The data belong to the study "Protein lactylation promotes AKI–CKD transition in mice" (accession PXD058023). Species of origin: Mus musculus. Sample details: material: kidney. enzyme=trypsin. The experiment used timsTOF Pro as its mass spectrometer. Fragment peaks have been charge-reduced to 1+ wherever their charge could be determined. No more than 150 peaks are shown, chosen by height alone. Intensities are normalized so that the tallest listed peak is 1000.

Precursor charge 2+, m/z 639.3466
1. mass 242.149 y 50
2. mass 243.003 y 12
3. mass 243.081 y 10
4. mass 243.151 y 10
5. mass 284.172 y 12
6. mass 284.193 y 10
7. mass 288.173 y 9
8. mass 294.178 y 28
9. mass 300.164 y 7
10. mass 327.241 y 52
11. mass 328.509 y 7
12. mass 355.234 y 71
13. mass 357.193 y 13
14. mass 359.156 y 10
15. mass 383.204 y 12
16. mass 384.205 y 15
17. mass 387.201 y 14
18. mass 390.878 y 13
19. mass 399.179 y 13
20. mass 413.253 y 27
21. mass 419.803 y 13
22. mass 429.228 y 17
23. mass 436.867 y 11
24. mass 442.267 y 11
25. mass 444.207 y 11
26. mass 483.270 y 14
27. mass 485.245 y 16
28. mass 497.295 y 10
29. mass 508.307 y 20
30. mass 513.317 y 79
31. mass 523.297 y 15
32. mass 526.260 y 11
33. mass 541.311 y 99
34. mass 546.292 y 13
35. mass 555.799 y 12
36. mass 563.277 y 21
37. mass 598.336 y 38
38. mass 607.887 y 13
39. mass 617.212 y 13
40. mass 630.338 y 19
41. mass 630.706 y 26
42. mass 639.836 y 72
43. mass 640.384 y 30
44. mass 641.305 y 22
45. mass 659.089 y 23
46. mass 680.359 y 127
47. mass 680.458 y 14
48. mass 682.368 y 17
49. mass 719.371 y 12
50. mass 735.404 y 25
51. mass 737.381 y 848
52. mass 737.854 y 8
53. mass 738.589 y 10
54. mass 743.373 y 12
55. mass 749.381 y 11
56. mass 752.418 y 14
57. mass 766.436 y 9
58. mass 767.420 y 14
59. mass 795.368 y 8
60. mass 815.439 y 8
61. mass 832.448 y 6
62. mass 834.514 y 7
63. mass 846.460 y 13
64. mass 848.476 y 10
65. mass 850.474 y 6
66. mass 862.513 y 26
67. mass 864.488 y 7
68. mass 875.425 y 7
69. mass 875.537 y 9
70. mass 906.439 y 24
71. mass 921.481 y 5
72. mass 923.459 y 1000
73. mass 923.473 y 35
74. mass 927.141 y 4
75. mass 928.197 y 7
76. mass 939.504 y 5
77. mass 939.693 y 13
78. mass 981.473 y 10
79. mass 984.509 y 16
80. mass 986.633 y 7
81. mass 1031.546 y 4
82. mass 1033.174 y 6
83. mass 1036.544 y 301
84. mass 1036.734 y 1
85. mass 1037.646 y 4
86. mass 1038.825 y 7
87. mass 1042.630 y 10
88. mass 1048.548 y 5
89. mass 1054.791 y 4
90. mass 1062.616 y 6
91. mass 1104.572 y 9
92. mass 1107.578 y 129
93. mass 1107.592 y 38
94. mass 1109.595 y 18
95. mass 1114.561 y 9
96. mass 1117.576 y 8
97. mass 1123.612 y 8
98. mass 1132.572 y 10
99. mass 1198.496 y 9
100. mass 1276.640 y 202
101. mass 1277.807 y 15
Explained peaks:
ion	m/z
b3	242.15
b3 iso1	243.15
y2	294.18
b4	355.23
internal LWG	357.19
internal GGDK(hib)	444.21
y3	508.31
a5	513.32
b5-H2O	523.30
b5	541.31
b6	598.34
prec-H2O++	630.34
y5	680.36
y6-H2O	719.37
y6	737.38
y7-NH3	906.44
y7	923.46
b9	984.51
y8	1036.54
y9	1107.58
b10-NH3	1114.56
Best candidate: GIALWGGDK(hib)FK
Probability correct: 90%
Other possibilities: nothing close
Modifications: hydroxyisobutyrylation on K9; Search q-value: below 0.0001; Protein: Eukaryotic translation initiation factor 3 subunit B (Eif3b, Q8JZQ9); Taxon: Mus musculus; Stretches of unproven order: G1-I2, G7-D8, F10-K11